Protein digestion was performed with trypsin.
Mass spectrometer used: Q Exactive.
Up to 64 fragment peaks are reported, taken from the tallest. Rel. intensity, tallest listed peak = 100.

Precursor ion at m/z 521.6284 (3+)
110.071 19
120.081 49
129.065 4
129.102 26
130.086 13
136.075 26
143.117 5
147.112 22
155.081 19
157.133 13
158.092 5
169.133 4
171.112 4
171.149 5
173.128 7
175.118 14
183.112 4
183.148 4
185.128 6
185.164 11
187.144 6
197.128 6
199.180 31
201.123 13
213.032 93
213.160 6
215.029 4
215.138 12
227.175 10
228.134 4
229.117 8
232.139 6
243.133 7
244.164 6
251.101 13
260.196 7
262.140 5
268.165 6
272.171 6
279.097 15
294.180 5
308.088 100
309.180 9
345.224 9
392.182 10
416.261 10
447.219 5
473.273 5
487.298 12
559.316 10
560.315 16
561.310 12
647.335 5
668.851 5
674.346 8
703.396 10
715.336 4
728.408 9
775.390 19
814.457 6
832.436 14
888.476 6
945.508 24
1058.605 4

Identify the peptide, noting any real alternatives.
IIDYLLEGKEEIK
Chance of being right: 0.99
Could also be: none close

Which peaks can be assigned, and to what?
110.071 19 n/a
120.081 49 n/a
129.065 4 n/a
129.102 26 y1-H2O
130.086 13 y1-NH3
136.075 26 imm. Y
143.117 5 n/a
147.112 22 y1
155.081 19 n/a
157.133 13 n/a
158.092 5 n/a
169.133 4 n/a
171.112 4 n/a
171.149 5 n/a
173.128 7 n/a
175.118 14 n/a
183.112 4 n/a
183.148 4 n/a
185.128 6 n/a
185.164 11 n/a
187.144 6 n/a
197.128 6 n/a
199.180 31 a2
201.123 13 n/a
213.032 93 n/a
213.160 6 n/a
215.029 4 n/a
215.138 12 n/a
227.175 10 b2
228.134 4 n/a
229.117 8 n/a
232.139 6 n/a
243.133 7 n/a
244.164 6 n/a
251.101 13 n/a
260.196 7 y2
262.140 5 n/a
268.165 6 n/a
272.171 6 n/a
279.097 15 n/a
294.180 5 n/a
308.088 100 n/a
309.180 9 n/a
345.224 9 n/a
392.182 10 internal IDY
416.261 10 n/a
447.219 5 n/a
473.273 5 n/a
487.298 12 n/a
559.316 10 n/a
560.315 16 n/a
561.310 12 n/a
647.335 5 n/a
668.851 5 y11 2+
674.346 8 n/a
703.396 10 y6
715.336 4 n/a
728.408 9 n/a
775.390 19 n/a
814.457 6 n/a
832.436 14 y7
888.476 6 n/a
945.508 24 n/a
1058.605 4 y9

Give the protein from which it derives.
Phosphodiesterase (pde6c, Q6P4P8), residues 316 to 328.